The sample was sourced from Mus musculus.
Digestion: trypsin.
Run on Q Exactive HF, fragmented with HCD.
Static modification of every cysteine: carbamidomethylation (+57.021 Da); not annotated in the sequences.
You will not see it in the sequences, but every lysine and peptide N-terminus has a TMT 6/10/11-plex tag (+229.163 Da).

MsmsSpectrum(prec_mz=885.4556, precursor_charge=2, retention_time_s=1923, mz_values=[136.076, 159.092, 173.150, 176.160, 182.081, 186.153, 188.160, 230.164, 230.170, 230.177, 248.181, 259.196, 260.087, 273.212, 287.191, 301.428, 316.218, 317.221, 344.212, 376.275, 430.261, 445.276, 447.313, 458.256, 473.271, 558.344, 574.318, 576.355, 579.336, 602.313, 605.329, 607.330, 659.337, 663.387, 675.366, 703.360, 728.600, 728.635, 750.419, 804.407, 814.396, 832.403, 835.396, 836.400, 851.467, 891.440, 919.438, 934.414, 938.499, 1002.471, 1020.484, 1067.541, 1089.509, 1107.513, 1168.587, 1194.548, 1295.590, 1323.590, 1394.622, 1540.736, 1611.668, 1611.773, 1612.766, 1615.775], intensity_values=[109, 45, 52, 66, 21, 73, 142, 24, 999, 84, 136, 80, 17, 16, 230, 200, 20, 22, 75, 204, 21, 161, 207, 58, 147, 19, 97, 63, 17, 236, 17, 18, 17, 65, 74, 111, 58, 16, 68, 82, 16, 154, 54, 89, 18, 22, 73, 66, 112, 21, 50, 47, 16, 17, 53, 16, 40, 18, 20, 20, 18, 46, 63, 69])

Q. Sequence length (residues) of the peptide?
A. It has 12 residues.

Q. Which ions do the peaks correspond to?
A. {"y(1) +K": 376.275, "y(2) +A": 447.313, "y(3) +E": 576.355, "y(4) +S": 663.387, "y(5) +S": 750.419, "y(6) +T": 851.467, "y(7) +S": 938.499, "y(8) +E": 1067.541, "y(9) +T": 1168.587, "b(1) +G": 287.191, "b(2) +W": 473.271, "b(3) +E": 602.313, "b(4) +T": 703.360, "b(5) +E": 832.403, "b(6) +S": 919.438, "b(7) +T": 1020.484, "b(8) +S": 1107.513, "b(9) +S": 1194.548, "b(10) +E": 1323.590, "b(11) +A": 1394.622, "y(3)-H2O": 558.344, "b(5)-H2O": 814.396, "b(7)-H2O": 1002.471, "b(8)-H2O": 1089.509, "a(1)": 259.196, "a(2)": 445.276, "a(3)": 574.318, "a(4)": 675.366, "a(5)": 804.407, "a(6)": 891.440, "a(10)": 1295.590, "imm. W": 159.092, "cleaved tag": 230.170}

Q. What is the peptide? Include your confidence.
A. GWETESTSSEAK (99%)

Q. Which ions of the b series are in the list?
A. b1, b2, b3, b4, b5, b6, b7, b8, b9, b10 and b11.

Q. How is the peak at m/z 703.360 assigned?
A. m/z 703.360 = b(4); the first 4 residues (GWET), charge 1+.

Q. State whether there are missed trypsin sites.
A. Missed cleavages: none.

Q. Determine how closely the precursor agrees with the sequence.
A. The deviation from the calculated m/z of 885.4515 is +4.6 ppm.